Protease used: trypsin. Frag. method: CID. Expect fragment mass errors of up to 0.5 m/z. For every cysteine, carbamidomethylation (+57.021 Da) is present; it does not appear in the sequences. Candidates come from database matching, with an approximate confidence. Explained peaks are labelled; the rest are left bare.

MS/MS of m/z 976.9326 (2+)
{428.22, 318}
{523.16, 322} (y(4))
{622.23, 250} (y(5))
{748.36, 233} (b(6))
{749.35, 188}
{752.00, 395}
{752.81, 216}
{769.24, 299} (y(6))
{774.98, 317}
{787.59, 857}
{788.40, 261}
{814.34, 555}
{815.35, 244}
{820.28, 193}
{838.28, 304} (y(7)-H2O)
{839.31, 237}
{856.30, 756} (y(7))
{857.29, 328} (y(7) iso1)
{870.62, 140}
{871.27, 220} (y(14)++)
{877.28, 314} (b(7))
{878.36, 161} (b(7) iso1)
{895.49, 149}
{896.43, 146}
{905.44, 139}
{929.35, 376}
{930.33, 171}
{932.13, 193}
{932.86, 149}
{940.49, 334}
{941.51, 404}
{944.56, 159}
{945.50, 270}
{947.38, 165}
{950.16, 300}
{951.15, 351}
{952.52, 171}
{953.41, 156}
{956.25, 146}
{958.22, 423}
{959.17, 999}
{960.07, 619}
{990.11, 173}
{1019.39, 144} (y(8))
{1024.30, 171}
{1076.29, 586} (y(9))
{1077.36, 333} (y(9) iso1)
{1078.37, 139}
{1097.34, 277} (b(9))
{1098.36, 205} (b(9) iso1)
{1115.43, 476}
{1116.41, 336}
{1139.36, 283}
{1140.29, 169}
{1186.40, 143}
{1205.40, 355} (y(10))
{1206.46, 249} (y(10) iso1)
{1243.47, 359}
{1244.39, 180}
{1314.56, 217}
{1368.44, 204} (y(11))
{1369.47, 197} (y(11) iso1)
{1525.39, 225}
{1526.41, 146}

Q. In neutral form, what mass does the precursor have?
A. 1951.851 Da, calculated as (m/z − 1.00728) × 2.

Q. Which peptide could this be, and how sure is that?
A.
- LVEDQYEGYSFVM(+15.99)NDK - 99%

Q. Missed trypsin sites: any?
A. None were missed.